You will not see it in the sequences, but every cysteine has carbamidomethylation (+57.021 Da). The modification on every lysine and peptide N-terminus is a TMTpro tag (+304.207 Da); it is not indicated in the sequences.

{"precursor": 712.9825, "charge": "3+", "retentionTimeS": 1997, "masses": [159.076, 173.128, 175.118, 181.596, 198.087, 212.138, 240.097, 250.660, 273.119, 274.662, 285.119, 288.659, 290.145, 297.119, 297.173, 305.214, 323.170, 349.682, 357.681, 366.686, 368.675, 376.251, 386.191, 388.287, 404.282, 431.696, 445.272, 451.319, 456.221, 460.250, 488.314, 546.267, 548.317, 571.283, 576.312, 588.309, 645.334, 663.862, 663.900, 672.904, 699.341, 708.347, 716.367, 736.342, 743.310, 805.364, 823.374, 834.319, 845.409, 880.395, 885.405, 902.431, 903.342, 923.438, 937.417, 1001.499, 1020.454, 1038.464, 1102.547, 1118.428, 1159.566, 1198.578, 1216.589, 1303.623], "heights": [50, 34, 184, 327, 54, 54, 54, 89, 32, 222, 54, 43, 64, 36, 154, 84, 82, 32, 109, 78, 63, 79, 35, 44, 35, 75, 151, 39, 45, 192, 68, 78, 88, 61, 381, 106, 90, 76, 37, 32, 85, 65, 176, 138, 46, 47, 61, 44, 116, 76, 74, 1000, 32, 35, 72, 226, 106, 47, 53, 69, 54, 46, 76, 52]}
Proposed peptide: AS(ph)MCSGGTVGEQQGLDR (0.99)
Mods: phosphorylation on S2
Calculated monoisotopic mass: 2135.9302 Da
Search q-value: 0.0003
Source protein: FH1/FH2 domain-containing protein 3 (Fhod3, Q76LL6)
Measured neutral mass: 2135.926 Da
Residues the ladder does not order: S2-C4, G14-L15
Assigned peaks: 175.12 y1 | 290.15 y2 | 460.25 y4 | 588.31 y5 | 716.37 y6 | 845.41 y7 | 902.43 y8 | 1001.50 y9 | 1102.55 y10 | 1159.57 y11 | 1216.59 y12 | 1303.62 y13 | 376.25 b1 | 834.32 b4 | 273.12 y2-NH3 | 571.28 y5-NH3 | 699.34 y6-NH3 | 349.68 y6-H2O^2 | 885.41 y8-NH3 | 1198.58 y12-H2O | 445.27 b2-H3PO4 | 576.31 b3-H3PO4 | 736.34 b4-H3PO4 | 823.37 b5-H3PO4 | 903.34 b5-H2O | 880.40 b6-H3PO4 | 937.42 b7-H3PO4 | 1038.46 b8-H3PO4 | 1118.43 b8-H2O | 159.08 internal-GT | 305.21 tag ion

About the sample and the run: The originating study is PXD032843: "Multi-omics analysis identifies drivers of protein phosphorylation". The sample material stems from Mus musculus. Urea lysis, reduction/alkylation, Lys-C/trypsin digestion, TMT16plex (heart, kidney) or TMT11plex (liver) labelling with pooled reference channel, Fe-NTA phosphopeptide enrichment; nanoLC on Orbitrap Eclipse/Lumos, SPS-MS3, FAIMS. Experimental condition: strain: Collaborative Cross strains (mixed in multiplex); material: heart; treatment: fasted 6 hours; extract: Fe-NTA phosphopeptide enrichment; multiplexed samples: male and female mice of 58 Collaborative Cross strains plus pooled reference. Digestion of the proteins employed trypsin. Fragmentation mode: HCD.